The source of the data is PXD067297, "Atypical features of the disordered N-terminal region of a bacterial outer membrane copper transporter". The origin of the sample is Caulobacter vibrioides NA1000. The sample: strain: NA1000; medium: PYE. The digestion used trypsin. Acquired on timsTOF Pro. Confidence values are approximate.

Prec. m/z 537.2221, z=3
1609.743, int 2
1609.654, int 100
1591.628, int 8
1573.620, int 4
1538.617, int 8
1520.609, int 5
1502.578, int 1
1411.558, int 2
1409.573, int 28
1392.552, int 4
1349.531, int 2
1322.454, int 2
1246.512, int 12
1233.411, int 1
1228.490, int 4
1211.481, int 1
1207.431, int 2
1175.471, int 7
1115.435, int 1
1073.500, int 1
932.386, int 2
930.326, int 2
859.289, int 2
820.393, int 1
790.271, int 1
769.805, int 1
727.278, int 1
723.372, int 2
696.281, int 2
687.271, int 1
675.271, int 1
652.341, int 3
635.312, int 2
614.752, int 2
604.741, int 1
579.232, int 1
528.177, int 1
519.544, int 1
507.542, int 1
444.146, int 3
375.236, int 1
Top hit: AEYAGGEGNANYSIR and a calcium ion in place of two protons (+37.947 Da), position not fixed by the fragments (good)
From protein: TonB-dependent receptor (CCNA_03248, A0A0H3CB68)
Observed mass: 1608.644 Da
Explained peaks: 375.236 -> y3, 652.341 -> y5, 723.372 -> y6, 1175.471 -> y11, 1246.512 -> y12, 1409.573 -> y13, 1538.617 -> y14, 769.805 -> y14++, 1322.454 -> b13, 635.312 -> y5-NH3, 820.393 -> y7-NH3, 579.232 -> y11-H2O++, 1228.490 -> y12-H2O, 614.752 -> y12-H2O++, 1392.552 -> y13-NH3, 696.281 -> y13-H2O++, 1520.609 -> y14-H2O, 1609.654 -> p